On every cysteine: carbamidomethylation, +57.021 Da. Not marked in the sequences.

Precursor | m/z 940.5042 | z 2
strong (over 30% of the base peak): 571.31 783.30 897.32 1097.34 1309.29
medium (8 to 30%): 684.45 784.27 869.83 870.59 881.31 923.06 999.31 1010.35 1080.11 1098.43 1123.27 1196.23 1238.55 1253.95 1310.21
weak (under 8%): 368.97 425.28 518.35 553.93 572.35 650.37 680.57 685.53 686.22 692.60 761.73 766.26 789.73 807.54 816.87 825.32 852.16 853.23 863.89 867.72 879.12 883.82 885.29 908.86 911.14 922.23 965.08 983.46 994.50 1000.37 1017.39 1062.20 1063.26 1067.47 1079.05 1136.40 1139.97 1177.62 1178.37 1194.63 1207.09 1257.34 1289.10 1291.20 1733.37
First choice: VLSNDIDLLNPPAELEK (0.99)
Calculated mass: 1878.9939 Da
Precursor error: -0.0 ppm
Bond coverage: 7 of 16
Stretches of unproven order: V1-I6, P12-A13, E14-K17
Fragment assignments:
783.30 y7
571.31 y5-H2O
897.32 y8
1097.34 b10
1010.35 y9
870.59 b8
784.27 y7 isotope
1098.43 b10 isotope
1238.55 y11
1123.27 y10
853.23 b8-NH3
518.35 y4
983.46 b9
1194.63 b11
686.22 y6
1177.62 b11-NH3
766.26 y7-NH3
572.35 y5-H2O isotope

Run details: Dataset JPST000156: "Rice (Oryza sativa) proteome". The sample derives from Oryza sativa. Digestion: trypsin. Source instrument: LTQ Orbitrap. MS2 resolution: low (0.5 m/z tolerance).